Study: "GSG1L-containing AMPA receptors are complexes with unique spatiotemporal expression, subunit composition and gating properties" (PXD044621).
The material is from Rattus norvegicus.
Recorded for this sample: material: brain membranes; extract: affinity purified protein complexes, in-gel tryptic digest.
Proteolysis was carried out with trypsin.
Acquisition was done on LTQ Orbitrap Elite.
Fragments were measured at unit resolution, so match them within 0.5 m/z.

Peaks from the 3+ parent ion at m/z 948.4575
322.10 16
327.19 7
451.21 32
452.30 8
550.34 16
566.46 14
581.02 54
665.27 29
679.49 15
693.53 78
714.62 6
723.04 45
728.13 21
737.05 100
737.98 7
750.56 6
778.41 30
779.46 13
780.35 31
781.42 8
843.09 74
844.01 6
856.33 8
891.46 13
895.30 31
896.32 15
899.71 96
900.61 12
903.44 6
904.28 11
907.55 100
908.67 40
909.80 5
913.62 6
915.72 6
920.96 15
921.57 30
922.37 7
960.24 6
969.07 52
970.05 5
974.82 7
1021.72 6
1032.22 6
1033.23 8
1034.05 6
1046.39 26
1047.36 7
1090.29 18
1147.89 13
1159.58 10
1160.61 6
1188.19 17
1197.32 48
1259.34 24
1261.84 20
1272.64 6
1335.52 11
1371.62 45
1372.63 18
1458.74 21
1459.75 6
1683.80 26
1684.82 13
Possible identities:
1. VARPQILEPRPQSPDLC[Trioxidation]DDDVEFR: 90%
Mods: trioxidation on C17; Formula: C120H191N35O43S; Calculated monoisotopic mass: 2842.3556 Da; Backbone bonds with an ion: 15 of 23; Source protein: Septin-4 (Septin4, A0A096MJN4); Position in protein: 37-60; Measured neutral mass: 2842.351 Da; Order not shown by the fragments: A2-R3, P4-L7, P9-R10, P11-Q12, P14-D15
Fragment assignments: 322.10 [y(2)]; 327.19 [b(3)]; 451.21 [y(3)]; 452.30 [y(3) isotope]; 550.34 [y(4)]; 581.02 [b(10)^2]; 665.27 [y(5) or b(6)]; 693.53 [b(12)^2]; 728.13 [b(13)-H2O^2]; 737.05 [b(13)^2]; 750.56 [a(7)]; 778.41 [b(7)]; 779.46 [b(7) isotope]; 780.35 [y(6)]; 781.42 [y(6) isotope]; 843.09 [b(15)^2]; 895.30 [y(7)]; 896.32 [y(7) isotope]; 899.71 [b(16)^2]; 907.55 [b(8)]; 908.67 [b(8) isotope]; 915.72 [y(23)^3]; 969.07 [y(16)^2]; 974.82 [b(17)^2]; 1046.39 [y(8)]; 1047.36 [y(8) isotope]; 1090.29 [b(19)^2 or y(18)^2]; 1147.89 [b(20)^2]; 1159.58 [y(9)]; 1188.19 [b(21)-H2O^2]; 1197.32 [b(21)^2]; 1259.34 [y(21)^2]; 1261.84 [b(22)^2]; 1335.52 [b(23)^2]; 1371.62 [y(11)]; 1458.74 [y(12)]; 1459.75 [y(12) isotope]; 1683.80 [y(14)]